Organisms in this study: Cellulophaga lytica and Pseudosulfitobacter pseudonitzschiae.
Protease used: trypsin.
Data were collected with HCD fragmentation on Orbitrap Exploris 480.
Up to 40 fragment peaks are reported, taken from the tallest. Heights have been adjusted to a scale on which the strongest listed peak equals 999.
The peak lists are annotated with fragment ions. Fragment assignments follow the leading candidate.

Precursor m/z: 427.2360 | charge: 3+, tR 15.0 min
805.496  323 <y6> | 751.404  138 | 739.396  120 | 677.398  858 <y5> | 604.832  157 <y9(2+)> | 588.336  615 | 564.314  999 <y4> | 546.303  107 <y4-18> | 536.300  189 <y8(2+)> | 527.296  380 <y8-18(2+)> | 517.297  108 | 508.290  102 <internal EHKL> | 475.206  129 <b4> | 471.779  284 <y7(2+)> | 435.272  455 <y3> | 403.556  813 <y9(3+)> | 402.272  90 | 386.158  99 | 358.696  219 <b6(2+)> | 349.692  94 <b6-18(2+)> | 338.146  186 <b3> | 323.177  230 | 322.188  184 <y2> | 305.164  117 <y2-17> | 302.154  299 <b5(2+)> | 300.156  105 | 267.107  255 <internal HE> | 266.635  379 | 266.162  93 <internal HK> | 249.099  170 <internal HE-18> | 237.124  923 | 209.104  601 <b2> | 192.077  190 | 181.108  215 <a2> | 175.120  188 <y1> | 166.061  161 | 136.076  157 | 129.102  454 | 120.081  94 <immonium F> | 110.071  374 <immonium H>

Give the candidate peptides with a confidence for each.
AHEHKLEIFR (99%)
Likely also present: TYADLAAK, 2+, precursor 426.73. Ions: y4 402.272, y5 517.297, y6 588.336, y7 751.404